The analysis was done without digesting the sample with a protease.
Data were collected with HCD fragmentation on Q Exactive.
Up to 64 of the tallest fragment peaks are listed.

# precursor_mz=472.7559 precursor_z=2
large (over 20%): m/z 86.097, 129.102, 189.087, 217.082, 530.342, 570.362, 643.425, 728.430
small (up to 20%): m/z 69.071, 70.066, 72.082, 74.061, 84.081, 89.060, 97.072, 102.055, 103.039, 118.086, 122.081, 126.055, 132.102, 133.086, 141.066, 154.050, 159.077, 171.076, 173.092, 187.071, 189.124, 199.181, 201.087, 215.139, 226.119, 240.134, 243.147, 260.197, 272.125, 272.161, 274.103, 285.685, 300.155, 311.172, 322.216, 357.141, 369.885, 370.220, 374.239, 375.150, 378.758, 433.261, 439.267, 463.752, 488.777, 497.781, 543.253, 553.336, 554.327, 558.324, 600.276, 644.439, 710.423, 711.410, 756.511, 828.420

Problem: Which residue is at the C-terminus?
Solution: L/I, that is, leucine or isoleucine.

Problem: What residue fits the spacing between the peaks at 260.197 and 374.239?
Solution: Gap of 114.042 observed, consistent with residue mass 114.043 for asparagine (N).

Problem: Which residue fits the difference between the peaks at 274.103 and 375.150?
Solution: That is a gap of 101.047, so it matches threonine (T) (residue mass 101.048).

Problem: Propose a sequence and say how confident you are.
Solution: SEGTPVNKL
Match confidence: 99%

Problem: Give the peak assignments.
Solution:
- imm. P, 70.066
- imm. V, 72.082
- imm. T, 74.061
- imm. K-NH3, 84.081
- imm. L/I, 86.097
- imm. E, 102.055
- y1, 132.102
- internal GT-H2O, 141.066
- internal GT, 159.077
- internal EG, 187.071
- a2, 189.087
- b2, 217.082
- internal NK, 243.147
- y2, 260.197
- b3, 274.103
- y5++, 285.685
- internal PVN, 311.172
- b4-H2O, 357.141
- y3, 374.239
- b4, 375.150
- internal PVNK, 439.267
- precursor-H2O++, 463.752
- y5-NH3, 553.336
- y5, 570.362
- y7-H2O, 710.423
- y7-NH3, 711.410
- y7, 728.430

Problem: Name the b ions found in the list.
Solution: b2, b3 and b4.

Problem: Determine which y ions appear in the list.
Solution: y1, y2, y3, y5 and y7.